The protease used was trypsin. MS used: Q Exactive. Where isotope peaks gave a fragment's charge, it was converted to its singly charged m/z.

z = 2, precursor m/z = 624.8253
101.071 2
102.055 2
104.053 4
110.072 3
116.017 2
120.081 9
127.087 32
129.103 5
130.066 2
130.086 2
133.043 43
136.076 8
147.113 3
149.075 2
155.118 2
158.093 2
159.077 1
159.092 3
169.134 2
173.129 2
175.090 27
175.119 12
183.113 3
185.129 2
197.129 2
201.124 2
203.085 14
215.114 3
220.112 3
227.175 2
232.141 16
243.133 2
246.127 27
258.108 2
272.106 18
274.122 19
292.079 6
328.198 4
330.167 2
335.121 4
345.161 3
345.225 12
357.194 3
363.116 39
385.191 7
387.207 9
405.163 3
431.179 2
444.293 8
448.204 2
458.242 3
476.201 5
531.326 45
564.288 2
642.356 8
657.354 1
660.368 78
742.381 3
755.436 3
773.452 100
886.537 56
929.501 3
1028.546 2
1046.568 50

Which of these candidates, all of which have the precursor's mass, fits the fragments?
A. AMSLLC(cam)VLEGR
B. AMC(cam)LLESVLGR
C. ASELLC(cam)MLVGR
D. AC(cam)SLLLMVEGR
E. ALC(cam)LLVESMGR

B, peptide AMC(cam)LLESVLGR.

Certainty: 0.99
Fragment annotation:
102.055 imm(E)
104.053 imm(M)
133.043 imm(C(cam))
158.093 y1-NH3
175.090 a2
175.119 y1
203.085 b2
215.114 y2-NH3
227.175 internal-LL
232.141 y2
243.133 internal-LE
246.127 internal-C(cam)L-CO
274.122 internal-C(cam)L
292.079 internal-MC(cam)
328.198 y3-NH3
330.167 internal-LES
335.121 a3
345.225 y3
363.116 b3
387.207 internal-C(cam)LL
405.163 internal-MC(cam)L
444.293 y4
448.204 a4
476.201 b4
531.326 y5
642.356 y6-H2O
660.368 y6
755.436 y7-H2O
773.452 y7
886.537 y8
1046.568 y9